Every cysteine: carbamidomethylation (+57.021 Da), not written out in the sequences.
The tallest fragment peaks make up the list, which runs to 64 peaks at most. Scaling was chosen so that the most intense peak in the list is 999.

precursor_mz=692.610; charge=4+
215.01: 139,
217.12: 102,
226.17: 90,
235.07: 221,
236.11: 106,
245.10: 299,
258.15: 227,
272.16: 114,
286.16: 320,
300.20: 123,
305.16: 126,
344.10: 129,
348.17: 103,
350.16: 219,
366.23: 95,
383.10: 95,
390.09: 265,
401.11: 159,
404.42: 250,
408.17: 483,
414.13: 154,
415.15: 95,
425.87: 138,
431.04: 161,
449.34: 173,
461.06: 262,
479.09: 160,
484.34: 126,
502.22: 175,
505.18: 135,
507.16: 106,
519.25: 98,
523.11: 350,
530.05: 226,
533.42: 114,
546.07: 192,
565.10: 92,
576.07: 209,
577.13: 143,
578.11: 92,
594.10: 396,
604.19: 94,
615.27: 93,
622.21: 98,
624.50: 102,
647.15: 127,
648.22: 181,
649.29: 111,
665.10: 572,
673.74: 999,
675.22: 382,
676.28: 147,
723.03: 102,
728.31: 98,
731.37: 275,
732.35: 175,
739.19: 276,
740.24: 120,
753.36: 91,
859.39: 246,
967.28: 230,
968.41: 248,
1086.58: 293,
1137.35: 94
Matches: {"HGVDTNDIDVAWVPGAFEIPFAAK(+70.04)K": "20%", "HGVDTNDIDVAWVPGAFEIPFAAKK(+70.04)": "15%"}
Too few site-determining ions to place the modification firmly.
Identified fragments for the leading candidate:
215.01: 139 <n/a>,
217.12: 102 <n/a>,
226.17: 90 <n/a>,
235.07: 221 <n/a>,
236.11: 106 <n/a>,
245.10: 299 <n/a>,
258.15: 227 <n/a>,
272.16: 114 <n/a>,
286.16: 320 <n/a>,
300.20: 123 <n/a>,
305.16: 126 <n/a>,
344.10: 129 <n/a>,
348.17: 103 <n/a>,
350.16: 219 <n/a>,
366.23: 95 <y6++>,
383.10: 95 <n/a>,
390.09: 265 <n/a>,
401.11: 159 <n/a>,
404.42: 250 <n/a>,
408.17: 483 <n/a>,
414.13: 154 <n/a>,
415.15: 95 <n/a>,
425.87: 138 <n/a>,
431.04: 161 <n/a>,
449.34: 173 <n/a>,
461.06: 262 <n/a>,
479.09: 160 <n/a>,
484.34: 126 <b9++>,
502.22: 175 <n/a>,
505.18: 135 <n/a>,
507.16: 106 <n/a>,
519.25: 98 <n/a>,
523.11: 350 <n/a>,
530.05: 226 <n/a>,
533.42: 114 <n/a>,
546.07: 192 <n/a>,
565.10: 92 <n/a>,
576.07: 209 <n/a>,
577.13: 143 <n/a>,
578.11: 92 <n/a>,
594.10: 396 <n/a>,
604.19: 94 <n/a>,
615.27: 93 <n/a>,
622.21: 98 <n/a>,
624.50: 102 <n/a>,
647.15: 127 <n/a>,
648.22: 181 <n/a>,
649.29: 111 <n/a>,
665.10: 572 <n/a>,
673.74: 999 <y12++>,
675.22: 382 <n/a>,
676.28: 147 <n/a>,
723.03: 102 <y13++>,
728.31: 98 <n/a>,
731.37: 275 <y6>,
732.35: 175 <n/a>,
739.19: 276 <b7>,
740.24: 120 <b7 M+1>,
753.36: 91 <n/a>,
859.39: 246 <n/a>,
967.28: 230 <b9>,
968.41: 248 <n/a>,
1086.58: 293 <n/a>,
1137.35: 94 <b11>

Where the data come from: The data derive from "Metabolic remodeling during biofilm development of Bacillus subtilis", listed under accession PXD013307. The origin of the sample is Bacillus subtilis subsp. subtilis NCIB 3610 = ATCC 6051 = DSM 10. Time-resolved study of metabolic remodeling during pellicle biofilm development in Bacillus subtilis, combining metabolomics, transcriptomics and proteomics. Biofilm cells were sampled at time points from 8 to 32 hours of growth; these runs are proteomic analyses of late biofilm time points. The sample: strain: NCIB 3610; material: pellicle biofilm cells; time: 32 h. Digestion of the proteins employed trypsin. Fragmentation by HCD. Fragment masses are of low resolution, good to about 0.5 m/z.